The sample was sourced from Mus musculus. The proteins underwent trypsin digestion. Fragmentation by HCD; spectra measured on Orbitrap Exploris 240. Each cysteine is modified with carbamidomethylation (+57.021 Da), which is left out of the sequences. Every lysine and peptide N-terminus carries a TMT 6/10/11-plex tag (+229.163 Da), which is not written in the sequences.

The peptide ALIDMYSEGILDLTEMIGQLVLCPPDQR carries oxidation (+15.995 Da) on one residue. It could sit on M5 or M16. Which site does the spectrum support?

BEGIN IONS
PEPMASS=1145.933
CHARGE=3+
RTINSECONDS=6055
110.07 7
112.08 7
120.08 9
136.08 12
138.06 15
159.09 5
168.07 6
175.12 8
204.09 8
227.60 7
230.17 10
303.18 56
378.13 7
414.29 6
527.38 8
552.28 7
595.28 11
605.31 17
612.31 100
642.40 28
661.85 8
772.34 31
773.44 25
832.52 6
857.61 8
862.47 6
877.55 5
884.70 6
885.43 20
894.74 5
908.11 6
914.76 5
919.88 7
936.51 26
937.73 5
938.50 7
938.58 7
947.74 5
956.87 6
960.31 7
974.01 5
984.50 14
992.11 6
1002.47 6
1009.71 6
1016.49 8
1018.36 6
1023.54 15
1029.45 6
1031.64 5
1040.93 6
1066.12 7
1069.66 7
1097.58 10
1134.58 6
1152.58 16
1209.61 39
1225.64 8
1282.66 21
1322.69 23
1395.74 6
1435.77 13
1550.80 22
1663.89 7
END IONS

Compatible with b5 at 773.44, b6 at 936.51 and b9 at 1209.61: M16. Not compatible: M5. ALIDMYSEGILDLTEM[Oxidation]IGQLVLCPPDQR, modified at M16.

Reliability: confident, 99%
Fragment assignments:
y1: 175.12
y2: 303.18
y5: 612.31
y6: 772.34
y7: 885.43
y8: 984.50
y9: 1097.58
y10: 1225.64
y11: 1282.66
y12: 1395.74
b2: 414.29
b3: 527.38
b4: 642.40
b5: 773.44
b6: 936.51
b7: 1023.54
b8: 1152.58
b9: 1209.61
b10: 1322.69
b11: 1435.77
b12: 1550.80
b13: 1663.89
y5-17: 595.28
b8-18: 1134.58
int TEM[Oxidation]: 378.13
imm(Y): 136.08
whole tag: 230.17